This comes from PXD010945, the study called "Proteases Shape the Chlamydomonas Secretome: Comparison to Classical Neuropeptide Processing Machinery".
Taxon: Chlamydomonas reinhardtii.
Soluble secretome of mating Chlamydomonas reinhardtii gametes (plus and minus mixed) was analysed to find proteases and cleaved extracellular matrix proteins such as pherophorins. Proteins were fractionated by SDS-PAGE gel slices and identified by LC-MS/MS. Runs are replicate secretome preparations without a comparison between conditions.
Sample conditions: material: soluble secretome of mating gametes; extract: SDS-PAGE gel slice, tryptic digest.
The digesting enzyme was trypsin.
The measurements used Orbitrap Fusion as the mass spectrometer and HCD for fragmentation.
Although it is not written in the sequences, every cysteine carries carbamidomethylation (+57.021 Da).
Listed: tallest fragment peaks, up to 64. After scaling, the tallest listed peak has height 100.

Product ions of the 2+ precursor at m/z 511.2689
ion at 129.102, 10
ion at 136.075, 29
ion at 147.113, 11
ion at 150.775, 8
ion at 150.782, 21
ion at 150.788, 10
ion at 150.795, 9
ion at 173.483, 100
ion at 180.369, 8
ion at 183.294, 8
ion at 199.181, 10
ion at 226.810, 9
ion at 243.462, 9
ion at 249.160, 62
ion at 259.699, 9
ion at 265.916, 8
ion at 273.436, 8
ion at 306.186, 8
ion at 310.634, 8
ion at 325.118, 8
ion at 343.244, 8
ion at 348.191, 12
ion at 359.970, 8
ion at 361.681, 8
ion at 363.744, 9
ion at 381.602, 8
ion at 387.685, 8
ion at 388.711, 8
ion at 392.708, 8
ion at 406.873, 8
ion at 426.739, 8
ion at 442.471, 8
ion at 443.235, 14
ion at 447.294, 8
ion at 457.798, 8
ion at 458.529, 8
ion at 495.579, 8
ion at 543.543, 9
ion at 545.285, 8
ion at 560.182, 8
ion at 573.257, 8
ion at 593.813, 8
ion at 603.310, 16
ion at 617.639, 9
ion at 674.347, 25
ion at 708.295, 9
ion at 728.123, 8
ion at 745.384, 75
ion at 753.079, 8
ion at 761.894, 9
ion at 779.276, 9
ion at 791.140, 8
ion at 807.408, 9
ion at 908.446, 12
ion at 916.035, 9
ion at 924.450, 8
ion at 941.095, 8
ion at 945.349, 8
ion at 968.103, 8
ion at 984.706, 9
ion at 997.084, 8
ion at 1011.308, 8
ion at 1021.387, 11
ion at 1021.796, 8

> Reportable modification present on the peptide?
No.

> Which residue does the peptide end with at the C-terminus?
K, lysine.

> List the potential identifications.
1. LYAADGNAVK | very high, 99%

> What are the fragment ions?
y1-H2O 129.102 | Y immonium 136.075 | y1 147.113 | a2 249.160 | b3 348.191 | y6 603.310 | y7 674.347 | y8 745.384 | y9 908.446